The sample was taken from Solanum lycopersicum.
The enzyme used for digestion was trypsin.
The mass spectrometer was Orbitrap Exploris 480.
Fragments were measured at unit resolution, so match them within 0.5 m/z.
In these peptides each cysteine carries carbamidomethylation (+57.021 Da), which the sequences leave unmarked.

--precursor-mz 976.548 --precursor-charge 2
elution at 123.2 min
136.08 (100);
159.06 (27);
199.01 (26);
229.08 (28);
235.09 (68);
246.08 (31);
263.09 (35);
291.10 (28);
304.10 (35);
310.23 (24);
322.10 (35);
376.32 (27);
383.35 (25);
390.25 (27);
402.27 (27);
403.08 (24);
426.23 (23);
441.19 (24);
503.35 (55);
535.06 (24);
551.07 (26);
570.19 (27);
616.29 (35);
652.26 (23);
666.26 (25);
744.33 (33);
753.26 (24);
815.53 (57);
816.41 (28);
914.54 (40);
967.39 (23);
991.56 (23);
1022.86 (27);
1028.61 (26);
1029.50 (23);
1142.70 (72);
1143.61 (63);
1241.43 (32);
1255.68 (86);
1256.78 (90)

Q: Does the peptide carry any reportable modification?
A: None to report.

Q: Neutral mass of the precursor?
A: The m/z less the proton mass (1.00728), all multiplied by 2, is 1951.081 Da.

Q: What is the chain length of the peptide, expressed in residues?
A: The peptide has 18 residues.

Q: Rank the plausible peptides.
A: YVYGTILNNVAQITGVVK
ID confidence: very strong
Also possible: -

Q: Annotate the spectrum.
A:
* 1255.68 = y12
* 1142.70 = y11
* 235.09 = a2
* 1143.61 = y11+i
* 815.53 = y8
* 503.35 = y5
* 914.54 = y9
* 616.29 = y6
* 263.09 = b2
* 744.33 = y7
* 246.08 = y2
* 816.41 = y8+i
* 229.08 = y2-NH3
* 402.27 = y4
* 1028.61 = y10
* 426.23 = b3
* 967.39 = precursor-H2O^2

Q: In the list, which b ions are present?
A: b2 and b3.

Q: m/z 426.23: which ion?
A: The ion b3 accounts for m/z 426.23: the first 3 residues (YVY), charge 1+.

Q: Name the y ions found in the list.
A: y2, y4, y5, y6, y7, y8, y9, y10, y11 and y12.